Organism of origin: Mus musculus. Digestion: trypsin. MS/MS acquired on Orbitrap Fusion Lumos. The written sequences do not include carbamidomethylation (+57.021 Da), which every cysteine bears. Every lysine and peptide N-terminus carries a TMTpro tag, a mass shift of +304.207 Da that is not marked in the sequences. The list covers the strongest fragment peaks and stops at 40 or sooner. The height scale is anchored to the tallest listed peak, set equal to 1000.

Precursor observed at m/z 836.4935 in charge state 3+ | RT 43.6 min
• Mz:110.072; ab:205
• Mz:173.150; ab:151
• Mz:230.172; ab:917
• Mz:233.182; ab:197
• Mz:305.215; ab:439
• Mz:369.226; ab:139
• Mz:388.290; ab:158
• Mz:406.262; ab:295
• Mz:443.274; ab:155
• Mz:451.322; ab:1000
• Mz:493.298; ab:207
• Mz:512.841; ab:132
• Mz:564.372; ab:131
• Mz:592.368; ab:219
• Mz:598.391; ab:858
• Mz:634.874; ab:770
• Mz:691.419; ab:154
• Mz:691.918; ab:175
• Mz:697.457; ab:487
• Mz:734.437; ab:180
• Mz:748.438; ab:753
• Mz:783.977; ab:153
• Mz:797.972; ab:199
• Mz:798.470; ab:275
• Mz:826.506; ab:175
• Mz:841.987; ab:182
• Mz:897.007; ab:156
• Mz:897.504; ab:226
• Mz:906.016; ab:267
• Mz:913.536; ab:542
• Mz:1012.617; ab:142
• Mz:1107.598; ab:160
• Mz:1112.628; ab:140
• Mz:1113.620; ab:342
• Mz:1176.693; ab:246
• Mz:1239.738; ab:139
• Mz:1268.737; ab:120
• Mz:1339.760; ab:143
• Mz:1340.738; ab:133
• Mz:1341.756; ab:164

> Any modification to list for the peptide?
Modifications to report: none.

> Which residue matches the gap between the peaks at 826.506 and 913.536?
It works out to 87.030, which fits serine (S) (residue mass 87.032).

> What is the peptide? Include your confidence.
TSVKEDLNVSEVFK 99%

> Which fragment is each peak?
[(451.322, "y1"), (598.391, "y2"), (697.457, "y3"), (826.506, "y4"), (913.536, "y5"), (1012.617, "y6"), (1239.738, "y8"), (406.262, "b1"), (493.298, "b2"), (592.368, "b3"), (512.841, "b4^2"), (1268.737, "b6"), (634.874, "b6^2"), (691.419, "b7^2"), (748.438, "b8^2"), (797.972, "b9^2"), (906.016, "b11^2"), (897.007, "b11-18^2"), (897.504, "b11-17^2"), (564.372, "a3"), (305.215, "tag ion"), (691.918, "b7^2 iso1"), (798.470, "b9^2 iso1")]